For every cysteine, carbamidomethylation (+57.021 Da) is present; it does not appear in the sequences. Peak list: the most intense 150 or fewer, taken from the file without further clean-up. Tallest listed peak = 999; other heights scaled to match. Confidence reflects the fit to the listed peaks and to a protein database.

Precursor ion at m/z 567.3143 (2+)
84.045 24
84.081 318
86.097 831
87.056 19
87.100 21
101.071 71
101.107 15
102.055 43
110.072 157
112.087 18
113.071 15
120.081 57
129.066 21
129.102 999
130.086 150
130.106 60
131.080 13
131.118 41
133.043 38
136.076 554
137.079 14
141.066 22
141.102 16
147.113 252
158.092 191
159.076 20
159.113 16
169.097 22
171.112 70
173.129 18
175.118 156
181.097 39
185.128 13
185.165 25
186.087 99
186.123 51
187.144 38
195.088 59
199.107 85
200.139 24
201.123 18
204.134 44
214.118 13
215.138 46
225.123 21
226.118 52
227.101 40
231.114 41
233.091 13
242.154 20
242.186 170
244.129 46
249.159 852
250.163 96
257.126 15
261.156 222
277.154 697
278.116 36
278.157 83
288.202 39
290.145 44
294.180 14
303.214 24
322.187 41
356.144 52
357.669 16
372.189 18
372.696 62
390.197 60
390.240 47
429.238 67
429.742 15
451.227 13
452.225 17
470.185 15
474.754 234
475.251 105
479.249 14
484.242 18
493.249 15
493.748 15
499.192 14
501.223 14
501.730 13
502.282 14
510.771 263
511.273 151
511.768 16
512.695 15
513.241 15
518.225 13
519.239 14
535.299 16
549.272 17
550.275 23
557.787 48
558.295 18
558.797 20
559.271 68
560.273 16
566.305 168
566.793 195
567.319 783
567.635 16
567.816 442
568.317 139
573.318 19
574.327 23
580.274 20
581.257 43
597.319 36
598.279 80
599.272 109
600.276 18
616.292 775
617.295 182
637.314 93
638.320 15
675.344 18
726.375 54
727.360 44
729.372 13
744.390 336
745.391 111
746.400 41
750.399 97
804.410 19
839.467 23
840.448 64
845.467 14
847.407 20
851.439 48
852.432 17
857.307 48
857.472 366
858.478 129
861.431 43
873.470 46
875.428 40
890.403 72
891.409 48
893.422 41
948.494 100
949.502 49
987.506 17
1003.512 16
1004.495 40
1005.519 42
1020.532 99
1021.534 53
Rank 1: IYIKPEENK
Est. probability: 0.99
Mods: none | Chemical formula: C52H84N12O16 | Theoretical neutral mass: 1132.6128 Da | Matched intensity: 63% | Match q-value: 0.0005 | Precursor neutral mass: 1132.614 Da
Peak labels:
Imm-E-H2O: 84.045
Imm-K-NH3: 84.081
Imm-L/I: 86.097
Imm-N: 87.056
Imm-L/I+i: 87.100
Imm-K: 101.107
Imm-E: 102.055
y1-H2O: 129.102
y1-NH3: 130.086
y1-H2O+i: 130.106
Imm-Y: 136.076
Imm-Y+i: 137.079
y1: 147.113
internal PE-CO: 199.107
internal PE: 227.101
internal IK: 242.186
y2-NH3: 244.129
a2: 249.159
a2+i: 250.163
y2: 261.156
b2: 277.154
b2+i: 278.157
internal PEE: 356.144
y3-H2O: 372.189
y6^2: 372.696
y3: 390.197
b3: 390.240
y7^2: 429.238
y7^2+i: 429.742
internal PEEN: 470.185
internal KPEE: 484.242
y8^2: 510.771
y8^2+i: 511.273
y4: 519.239
y5-H2O: 598.279
y5-NH3: 599.272
y5-NH3+i: 600.276
y5: 616.292
y5+i: 617.295
y6-H2O: 726.375
y6-NH3: 727.360
y6: 744.390
y6+i: 745.391
y6+2i: 746.400
y7-H2O: 839.467
y7-NH3: 840.448
y7: 857.472
y7+i: 858.478
b7: 873.470
b8: 987.506
y8-NH3: 1003.512
y8: 1020.532
y8+i: 1021.534

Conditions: Protease for the digest: trypsin.